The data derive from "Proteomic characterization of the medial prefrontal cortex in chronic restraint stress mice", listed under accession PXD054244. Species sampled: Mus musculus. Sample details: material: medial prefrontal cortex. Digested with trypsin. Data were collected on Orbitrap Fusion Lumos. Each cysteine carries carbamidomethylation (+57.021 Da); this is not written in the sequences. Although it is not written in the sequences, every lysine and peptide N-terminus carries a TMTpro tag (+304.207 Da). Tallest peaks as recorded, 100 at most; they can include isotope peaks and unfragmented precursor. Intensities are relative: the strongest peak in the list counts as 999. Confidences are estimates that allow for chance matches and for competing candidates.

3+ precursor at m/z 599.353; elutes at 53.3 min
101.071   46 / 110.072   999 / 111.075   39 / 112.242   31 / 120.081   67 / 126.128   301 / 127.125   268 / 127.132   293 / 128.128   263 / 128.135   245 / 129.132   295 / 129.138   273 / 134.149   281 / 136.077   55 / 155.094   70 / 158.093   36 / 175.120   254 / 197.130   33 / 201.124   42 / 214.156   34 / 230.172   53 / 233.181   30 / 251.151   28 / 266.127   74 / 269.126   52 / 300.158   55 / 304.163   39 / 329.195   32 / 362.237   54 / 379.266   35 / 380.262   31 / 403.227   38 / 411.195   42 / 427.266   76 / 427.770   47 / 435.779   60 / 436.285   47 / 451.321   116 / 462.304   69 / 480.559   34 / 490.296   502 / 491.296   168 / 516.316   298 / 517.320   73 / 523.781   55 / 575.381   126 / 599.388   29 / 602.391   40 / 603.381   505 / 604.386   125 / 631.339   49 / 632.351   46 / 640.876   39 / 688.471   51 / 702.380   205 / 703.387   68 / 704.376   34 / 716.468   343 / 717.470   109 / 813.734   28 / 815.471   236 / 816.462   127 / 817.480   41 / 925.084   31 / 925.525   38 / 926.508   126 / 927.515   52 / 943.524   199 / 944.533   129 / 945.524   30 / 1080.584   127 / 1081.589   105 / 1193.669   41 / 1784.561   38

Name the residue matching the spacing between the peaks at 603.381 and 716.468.
Gap of 113.087 observed, consistent with residue mass 113.084 for leucine or isoleucine (L/I).

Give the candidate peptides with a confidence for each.
* GQLLHQLADLVER (99%)

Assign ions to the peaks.
175.120 y1, 304.163 y2, 403.227 y3, 516.316 y4, 631.339 y5, 702.380 y6, 815.471 y7, 943.524 y8, 1080.584 y9, 1193.669 y10, 362.237 b1, 490.296 b2, 603.381 b3, 716.468 b4, 427.266 b5^2+, 640.876 b9^2+, 158.093 y1-NH3, 632.351 b9-NH3^2+, 462.304 a2, 575.381 a3, 688.471 a4, 251.151 int. LH, 266.127 int. HQ, 300.158 int. LAD, 101.071 imm Q, 110.072 imm H, 126.128 tag reporter, 127.125 tag reporter, 127.132 tag reporter, 128.128 tag reporter, 128.135 tag reporter, 129.132 tag reporter, 129.138 tag reporter, 134.149 tag reporter, 111.075 imm H 13C, 427.770 b5^2+ 13C, 491.296 b2 13C, 517.320 y4 13C, 604.386 b3 13C, 703.387 y6 13C, 717.470 b4 13C, 944.533 y8 13C, 1081.589 y9 13C

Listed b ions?
b1, b2, b3, b4, b5 and b9.

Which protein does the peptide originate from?
Retinaldehyde dehydrogenase 3 (Aldh1a3, Q9JHW9), residues 97 to 109.